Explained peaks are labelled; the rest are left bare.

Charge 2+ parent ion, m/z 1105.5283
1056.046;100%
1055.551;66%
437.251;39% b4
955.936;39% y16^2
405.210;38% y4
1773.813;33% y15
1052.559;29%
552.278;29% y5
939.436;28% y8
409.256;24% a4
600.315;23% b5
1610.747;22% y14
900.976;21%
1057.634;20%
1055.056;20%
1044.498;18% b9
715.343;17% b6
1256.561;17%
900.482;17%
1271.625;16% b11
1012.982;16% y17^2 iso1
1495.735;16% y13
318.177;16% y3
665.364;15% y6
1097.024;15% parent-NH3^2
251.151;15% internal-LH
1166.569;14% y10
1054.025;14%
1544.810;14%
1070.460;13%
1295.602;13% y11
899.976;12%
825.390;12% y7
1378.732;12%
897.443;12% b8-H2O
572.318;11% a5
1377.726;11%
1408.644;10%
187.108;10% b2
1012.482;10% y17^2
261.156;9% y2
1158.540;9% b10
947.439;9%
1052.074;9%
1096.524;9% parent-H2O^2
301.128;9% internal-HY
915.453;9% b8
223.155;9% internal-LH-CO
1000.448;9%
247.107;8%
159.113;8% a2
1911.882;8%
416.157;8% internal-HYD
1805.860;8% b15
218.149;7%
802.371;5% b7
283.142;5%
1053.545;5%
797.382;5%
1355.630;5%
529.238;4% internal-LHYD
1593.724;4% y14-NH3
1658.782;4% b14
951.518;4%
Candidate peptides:
  SVLHYDSLENINC(+57.02)LFSGNK (near certain)
Elemental formula: C96H148N26O32S
Calculated mass: 2209.0474 Da
Intensity explained: 57%
Backbone bonds with an ion: 16 of 18
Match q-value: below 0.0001
Source protein: JmjC domain-containing protein (NEMVEDRAFT_v1g245101, A7SGD8)
Protein positions: 166-184
Protein's organism: Nematostella vectensis
Measured neutral mass: 2209.042 Da

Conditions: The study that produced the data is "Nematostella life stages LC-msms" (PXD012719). This one is from Nematostella vectensis. Digestion enzyme: trypsin. Spectra were recorded on Q Exactive using HCD fragmentation.